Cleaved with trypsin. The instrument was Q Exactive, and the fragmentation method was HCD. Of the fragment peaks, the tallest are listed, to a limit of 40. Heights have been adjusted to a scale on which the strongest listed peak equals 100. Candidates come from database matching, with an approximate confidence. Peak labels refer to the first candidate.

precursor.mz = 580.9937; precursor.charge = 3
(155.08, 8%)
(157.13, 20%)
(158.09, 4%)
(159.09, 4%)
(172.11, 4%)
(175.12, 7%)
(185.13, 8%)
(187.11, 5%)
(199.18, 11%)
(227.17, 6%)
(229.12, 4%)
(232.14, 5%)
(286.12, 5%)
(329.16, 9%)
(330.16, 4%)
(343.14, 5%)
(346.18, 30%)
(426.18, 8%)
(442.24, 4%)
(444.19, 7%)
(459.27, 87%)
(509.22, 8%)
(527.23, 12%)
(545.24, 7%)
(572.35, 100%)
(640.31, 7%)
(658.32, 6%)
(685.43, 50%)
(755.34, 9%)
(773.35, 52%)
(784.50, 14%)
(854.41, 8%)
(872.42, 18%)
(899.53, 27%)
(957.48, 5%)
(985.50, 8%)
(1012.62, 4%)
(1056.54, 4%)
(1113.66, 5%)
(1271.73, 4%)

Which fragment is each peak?
ion	m/z
y1 +R	175.12
y2 +G	232.14
y3 +N	346.18
y4 +I	459.27
y5 +L	572.35
y6 +I	685.43
y7 +V	784.50
y8 +D	899.53
y9 +I	1012.62
y10 +T	1113.66
y12 +GT	1271.73
b2 +AL	185.13
b11	1056.54
y1-17	158.09
y3-17	329.16
y4-17	442.24
a2	157.13
internal PG	155.08
internal IL-28	199.18
internal IL	227.17
internal ID	229.12
internal PGM	286.12
internal TID	330.16
internal PGMG	343.14
internal PGMGT	444.19
internal PGMGTT	545.24

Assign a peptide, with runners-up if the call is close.
ALPGMGTTIDVILINGR, probability 99%

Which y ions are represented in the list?
y1, y2, y3, y4, y5, y6, y7, y8, y9, y10 and y12.

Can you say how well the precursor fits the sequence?
Calc. m/z 580.9941, error -0.6 ppm.